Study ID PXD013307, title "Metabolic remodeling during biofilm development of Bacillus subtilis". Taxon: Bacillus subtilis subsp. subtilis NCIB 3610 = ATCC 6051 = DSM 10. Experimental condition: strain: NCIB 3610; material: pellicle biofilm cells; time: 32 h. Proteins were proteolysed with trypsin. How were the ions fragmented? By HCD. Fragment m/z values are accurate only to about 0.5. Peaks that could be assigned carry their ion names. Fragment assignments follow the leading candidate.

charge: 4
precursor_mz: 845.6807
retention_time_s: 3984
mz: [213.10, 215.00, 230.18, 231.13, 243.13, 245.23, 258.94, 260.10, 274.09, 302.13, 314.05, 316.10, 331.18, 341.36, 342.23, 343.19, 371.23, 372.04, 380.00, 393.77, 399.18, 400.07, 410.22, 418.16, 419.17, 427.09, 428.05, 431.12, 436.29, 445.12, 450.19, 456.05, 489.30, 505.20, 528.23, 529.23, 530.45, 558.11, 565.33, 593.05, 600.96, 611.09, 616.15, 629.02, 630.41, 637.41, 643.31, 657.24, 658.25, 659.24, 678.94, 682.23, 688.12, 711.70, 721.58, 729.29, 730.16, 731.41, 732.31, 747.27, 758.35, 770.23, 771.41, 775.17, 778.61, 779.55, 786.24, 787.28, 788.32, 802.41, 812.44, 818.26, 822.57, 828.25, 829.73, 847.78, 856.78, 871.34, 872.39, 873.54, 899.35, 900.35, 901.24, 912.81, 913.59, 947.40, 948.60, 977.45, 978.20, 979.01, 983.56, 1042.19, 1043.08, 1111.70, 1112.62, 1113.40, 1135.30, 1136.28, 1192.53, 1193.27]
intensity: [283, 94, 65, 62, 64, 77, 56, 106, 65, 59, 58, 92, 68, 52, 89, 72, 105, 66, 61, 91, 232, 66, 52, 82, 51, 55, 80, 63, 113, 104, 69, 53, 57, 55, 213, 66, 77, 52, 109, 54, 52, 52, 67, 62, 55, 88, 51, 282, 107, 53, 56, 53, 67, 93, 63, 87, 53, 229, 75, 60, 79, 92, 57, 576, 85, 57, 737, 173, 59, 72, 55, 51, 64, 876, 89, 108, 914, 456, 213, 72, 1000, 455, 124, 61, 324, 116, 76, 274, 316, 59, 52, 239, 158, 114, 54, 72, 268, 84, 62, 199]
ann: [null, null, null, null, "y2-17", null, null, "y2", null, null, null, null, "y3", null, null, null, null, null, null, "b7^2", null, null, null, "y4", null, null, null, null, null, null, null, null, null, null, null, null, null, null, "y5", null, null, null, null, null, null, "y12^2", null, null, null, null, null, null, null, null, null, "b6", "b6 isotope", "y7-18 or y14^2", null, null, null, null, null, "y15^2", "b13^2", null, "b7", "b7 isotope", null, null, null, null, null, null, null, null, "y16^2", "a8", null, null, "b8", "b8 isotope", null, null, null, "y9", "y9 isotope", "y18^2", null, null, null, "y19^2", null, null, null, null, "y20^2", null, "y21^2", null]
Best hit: GREWEAGIPDWEEIYSSTGRLPTALFSALK
Certainty: 99%
Mods: none | Molecular formula: C154H231N39O47 | Theoretical neutral mass: 3378.6885 Da | Mass error: +1.5 ppm | Explained intensity: 46% | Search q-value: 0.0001 | From protein: Putative sugar kinase YoaC (yoaC, O34861) | Residues: 107-136 | Neutral mass: 3378.694 Da | Stretches of unproven order: G1-A6, S16-T18, G19-L21, P22-L25, L29-K30